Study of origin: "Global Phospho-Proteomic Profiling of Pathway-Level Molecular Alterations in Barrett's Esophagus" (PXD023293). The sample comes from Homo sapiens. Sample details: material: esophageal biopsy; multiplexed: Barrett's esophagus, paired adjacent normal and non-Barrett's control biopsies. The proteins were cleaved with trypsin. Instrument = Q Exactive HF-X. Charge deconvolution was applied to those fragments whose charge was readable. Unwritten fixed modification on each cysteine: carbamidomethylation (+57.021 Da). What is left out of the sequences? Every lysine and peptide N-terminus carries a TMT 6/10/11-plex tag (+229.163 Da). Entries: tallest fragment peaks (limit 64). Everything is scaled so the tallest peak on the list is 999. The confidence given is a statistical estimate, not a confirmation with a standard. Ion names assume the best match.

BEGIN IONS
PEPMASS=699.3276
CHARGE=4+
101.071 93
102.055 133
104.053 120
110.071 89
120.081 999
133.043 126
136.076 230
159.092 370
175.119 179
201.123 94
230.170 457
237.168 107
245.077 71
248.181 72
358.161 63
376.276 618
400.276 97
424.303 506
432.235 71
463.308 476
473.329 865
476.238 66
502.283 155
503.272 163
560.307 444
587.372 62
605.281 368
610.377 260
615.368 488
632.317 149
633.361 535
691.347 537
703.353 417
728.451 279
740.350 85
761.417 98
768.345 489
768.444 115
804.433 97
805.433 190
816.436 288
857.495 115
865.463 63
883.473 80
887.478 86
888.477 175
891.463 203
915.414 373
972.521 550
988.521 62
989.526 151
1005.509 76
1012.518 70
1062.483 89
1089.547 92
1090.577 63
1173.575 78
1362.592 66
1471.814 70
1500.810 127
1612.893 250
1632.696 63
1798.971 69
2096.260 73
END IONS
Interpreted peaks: y1 +K (376.276), y2 +P (473.329), y2++ (237.168), y3 +C (633.361), y4 +Q (761.417), b2 +DM (476.238), b3 +E (605.281), b4 +Y (768.345), b5 +F (915.414), b6 +F (1062.483), b9 +GEN (1362.592), a4 (740.350), imm Q (101.071), imm E (102.055), imm M (104.053), imm F (120.081), imm C(cam) (133.043), imm Y (136.076), imm W (159.092), intact tag (230.170)
Rank 1: DMEYFFGENWEEQVQCPK (prob. 99%)
Modified residues: only the fixed ones
Chemical formula: C120[13C]8H182N26[15N]2O38S2
Monoisotopic mass: 2793.2820 Da
Matched intensity: 44%
Bonds covered: 10 of 17
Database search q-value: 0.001
From protein: Heme oxygenase 2 (HMOX2, P30519)
Protein's organism: Homo sapiens